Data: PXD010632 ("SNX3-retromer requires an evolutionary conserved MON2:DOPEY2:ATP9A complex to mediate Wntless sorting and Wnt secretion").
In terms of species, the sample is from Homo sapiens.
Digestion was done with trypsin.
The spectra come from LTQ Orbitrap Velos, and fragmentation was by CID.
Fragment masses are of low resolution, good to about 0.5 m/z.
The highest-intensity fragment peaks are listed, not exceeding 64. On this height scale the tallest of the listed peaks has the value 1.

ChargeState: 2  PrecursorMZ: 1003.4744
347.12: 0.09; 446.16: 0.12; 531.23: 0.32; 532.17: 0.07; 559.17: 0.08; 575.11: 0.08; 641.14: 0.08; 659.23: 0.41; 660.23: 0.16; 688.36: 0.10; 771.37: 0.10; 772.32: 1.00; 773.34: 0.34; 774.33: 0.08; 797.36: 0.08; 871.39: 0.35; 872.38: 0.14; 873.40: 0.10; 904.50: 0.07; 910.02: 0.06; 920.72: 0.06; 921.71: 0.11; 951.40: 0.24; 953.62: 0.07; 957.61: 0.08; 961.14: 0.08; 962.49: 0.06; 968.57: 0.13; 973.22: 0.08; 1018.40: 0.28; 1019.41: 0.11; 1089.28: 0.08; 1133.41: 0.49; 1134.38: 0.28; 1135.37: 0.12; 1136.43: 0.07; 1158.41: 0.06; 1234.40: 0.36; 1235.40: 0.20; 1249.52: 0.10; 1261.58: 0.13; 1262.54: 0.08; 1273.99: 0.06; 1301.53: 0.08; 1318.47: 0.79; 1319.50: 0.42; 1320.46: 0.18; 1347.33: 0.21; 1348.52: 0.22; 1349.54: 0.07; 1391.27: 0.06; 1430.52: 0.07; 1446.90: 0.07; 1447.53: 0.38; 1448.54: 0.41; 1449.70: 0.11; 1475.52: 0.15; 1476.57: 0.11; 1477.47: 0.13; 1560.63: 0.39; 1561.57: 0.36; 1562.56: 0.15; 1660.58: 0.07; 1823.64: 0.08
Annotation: 347.12 b3, 446.16 b4, 531.23 y4, 532.17 y4 M+1, 559.17 b5, 641.14 y5-H2O, 659.23 y5, 660.23 y5 M+1, 688.36 b6, 772.32 y6, 773.34 y6 M+1, 871.39 y7, 872.38 y7 M+1, 1018.40 y8, 1019.41 y8 M+1, 1133.41 y9, 1134.38 y9 M+1, 1135.37 b10, 1136.43 b10 M+1, 1234.40 b11, 1235.40 b11 M+1, 1261.58 y10, 1262.54 y10 M+1, 1301.53 y11-NH3, 1318.47 y11, 1319.50 y11 M+1, 1430.52 y12-NH3, 1447.53 y12, 1448.54 y12 M+1, 1475.52 b13, 1476.57 b13 M+1, 1560.63 y13, 1561.57 y13 M+1
Rank 1: DC(cam)AVIEGQDFVLQC(cam)SVR(+10) (0.99)
Mods: carbamidomethylation on C2, carbamidomethylation on C14 and a heavy SILAC label on R17
Chemical formula: C77[13C]6H134N20[15N]4O29S2
Calculated monoisotopic mass: 2004.9273 Da
Error: +3.5 ppm
Explained intensity: 73%
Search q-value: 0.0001
From protein: Myosin light chain kinase, smooth muscle (MYLK, Q15746)
Residues: 522-538
Species: Homo sapiens